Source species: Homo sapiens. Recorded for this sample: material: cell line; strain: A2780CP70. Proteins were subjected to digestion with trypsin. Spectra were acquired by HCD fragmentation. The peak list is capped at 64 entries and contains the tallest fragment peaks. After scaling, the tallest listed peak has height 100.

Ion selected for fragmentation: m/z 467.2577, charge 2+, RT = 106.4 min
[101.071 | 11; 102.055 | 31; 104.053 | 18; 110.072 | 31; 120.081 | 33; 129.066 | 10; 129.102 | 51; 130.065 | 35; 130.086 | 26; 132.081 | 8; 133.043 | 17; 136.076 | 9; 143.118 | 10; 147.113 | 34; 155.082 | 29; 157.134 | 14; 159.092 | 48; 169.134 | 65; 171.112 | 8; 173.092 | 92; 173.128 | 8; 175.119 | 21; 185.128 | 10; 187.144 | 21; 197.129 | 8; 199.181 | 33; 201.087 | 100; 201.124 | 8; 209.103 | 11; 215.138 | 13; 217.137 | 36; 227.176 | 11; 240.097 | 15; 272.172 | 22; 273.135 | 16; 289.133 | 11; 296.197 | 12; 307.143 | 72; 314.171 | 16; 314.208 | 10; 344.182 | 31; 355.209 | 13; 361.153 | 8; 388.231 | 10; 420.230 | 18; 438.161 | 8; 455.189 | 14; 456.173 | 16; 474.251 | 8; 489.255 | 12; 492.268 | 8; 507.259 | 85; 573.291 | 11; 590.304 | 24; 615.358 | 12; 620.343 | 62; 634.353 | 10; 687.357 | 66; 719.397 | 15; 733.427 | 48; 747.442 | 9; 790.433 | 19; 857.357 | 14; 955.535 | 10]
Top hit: AEIISLC(cam)K (prob. 90%)
PTMs: carbamidomethylation on C7
Elemental formula: C40H72N10O13S
Mass error: +0.8 ppm
Order taken from the database: A1-E2
Interpreted peaks: 102.055 -> Imm-E, 129.102 -> y1-H2O, 130.086 -> y1-NH3, 133.043 -> Imm-C(cam), 147.113 -> y1, 173.092 -> a2, 201.087 -> b2, 289.133 -> y2-H2O, 296.197 -> int(IIS-H2O), 307.143 -> y2, 314.171 -> b3, 314.208 -> int(IIS), 361.153 -> int(SLC(cam)), 420.230 -> y3, 507.259 -> y4, 620.343 -> y5, 733.427 -> y6